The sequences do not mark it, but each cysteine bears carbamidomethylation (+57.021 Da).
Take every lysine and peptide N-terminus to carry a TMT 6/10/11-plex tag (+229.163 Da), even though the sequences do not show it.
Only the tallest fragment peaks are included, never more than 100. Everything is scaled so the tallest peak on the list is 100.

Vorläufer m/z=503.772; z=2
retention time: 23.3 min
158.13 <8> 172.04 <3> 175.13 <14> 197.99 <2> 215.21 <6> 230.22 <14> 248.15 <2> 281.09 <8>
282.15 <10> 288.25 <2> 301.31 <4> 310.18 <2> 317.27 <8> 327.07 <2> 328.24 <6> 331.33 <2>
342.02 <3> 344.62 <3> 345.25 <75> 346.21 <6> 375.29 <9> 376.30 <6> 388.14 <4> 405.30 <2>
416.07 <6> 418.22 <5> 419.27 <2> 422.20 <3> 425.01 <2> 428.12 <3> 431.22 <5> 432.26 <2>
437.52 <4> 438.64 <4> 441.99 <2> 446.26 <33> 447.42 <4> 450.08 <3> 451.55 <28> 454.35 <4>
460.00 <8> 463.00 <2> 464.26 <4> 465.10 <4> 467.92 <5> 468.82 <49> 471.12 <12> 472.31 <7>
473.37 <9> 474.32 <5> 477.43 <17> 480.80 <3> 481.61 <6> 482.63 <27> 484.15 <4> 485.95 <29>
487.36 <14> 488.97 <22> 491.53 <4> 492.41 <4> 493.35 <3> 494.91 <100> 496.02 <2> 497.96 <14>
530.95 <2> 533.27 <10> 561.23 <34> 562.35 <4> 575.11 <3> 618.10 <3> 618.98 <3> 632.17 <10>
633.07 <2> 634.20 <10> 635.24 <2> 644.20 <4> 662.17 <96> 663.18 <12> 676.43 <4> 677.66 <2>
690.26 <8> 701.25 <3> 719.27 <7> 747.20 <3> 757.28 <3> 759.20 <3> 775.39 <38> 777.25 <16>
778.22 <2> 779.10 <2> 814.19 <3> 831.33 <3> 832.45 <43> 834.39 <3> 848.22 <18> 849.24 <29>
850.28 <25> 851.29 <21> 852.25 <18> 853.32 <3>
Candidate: SESELGR
Confidence in the match: secure, 98%
Alternative assignments: nothing close
Mods: only the fixed ones
Molecular formula: C38[13C]4H72N11[15N]O16
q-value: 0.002
From protein: MICOS complex subunit Mic10 (Micos10, Q7TNS2)
Protein's organism: Mus musculus
Measured neutral mass: 1005.529 Da
Residues the ladder does not order: none
Assigned peaks: y1-NH3 = 158.13, y1 = 175.13, y5++ = 281.09, b1 = 317.27, y3-NH3 = 328.24, y3 = 345.25, a2 = 418.22, b2 = 446.26, b2 iso1 = 447.42, precursor-H2O++ = 494.91, b3 = 533.27, y5 = 561.23, y5 iso1 = 562.35, y6 = 690.26, b5 = 775.39, b6 = 832.45

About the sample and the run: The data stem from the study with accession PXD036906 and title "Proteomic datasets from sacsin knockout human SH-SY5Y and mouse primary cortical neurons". Sample: Mus musculus. Proteolysis: trypsin. Ions fragmented via CID. Low-resolution MS/MS; allow 0.5 m/z on fragment masses.